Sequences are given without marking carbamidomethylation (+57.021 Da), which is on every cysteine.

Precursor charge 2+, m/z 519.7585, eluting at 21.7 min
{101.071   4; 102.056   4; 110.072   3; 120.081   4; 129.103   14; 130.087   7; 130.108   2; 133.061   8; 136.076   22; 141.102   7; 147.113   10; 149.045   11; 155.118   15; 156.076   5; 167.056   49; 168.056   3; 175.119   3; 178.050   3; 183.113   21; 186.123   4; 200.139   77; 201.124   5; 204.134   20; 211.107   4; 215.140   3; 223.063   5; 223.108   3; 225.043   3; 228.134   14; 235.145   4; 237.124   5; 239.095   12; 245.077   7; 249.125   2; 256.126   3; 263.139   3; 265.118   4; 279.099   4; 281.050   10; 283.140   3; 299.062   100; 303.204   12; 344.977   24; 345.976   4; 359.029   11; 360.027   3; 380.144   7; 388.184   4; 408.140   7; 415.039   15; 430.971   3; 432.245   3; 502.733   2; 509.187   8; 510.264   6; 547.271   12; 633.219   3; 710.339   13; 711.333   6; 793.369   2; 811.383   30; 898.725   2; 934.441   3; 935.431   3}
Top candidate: NLTYDEVGK
How sure: confident, 99%
Formula: C45H71N11O17
Calculated monoisotopic mass: 1037.5029 Da
Error: -0.5 ppm
Bonds covered: 7 of 8
Measured neutral mass: 1037.502 Da
Residues the ladder does not order: N1-L2
Identified fragments: 200.139 a2 | 811.383 y7 | 136.076 Imm-Y | 204.134 y2 | 129.103 y1-H2O | 228.134 b2 | 710.339 y6 | 303.204 y3 | 547.271 y5 | 147.113 y1 | 509.187 TYDE internal | 380.144 TYD internal | 130.087 y1-NH3 | 408.140 YDE internal | 211.107 b2-NH3 | 186.123 y2-H2O | 102.056 Imm-E | 432.245 y4 | 130.108 y1-H2O isotope | 793.369 y7-H2O

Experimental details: Protein cleavage by trypsin. Instrument used: Q Exactive HF. Fragmentation used: HCD.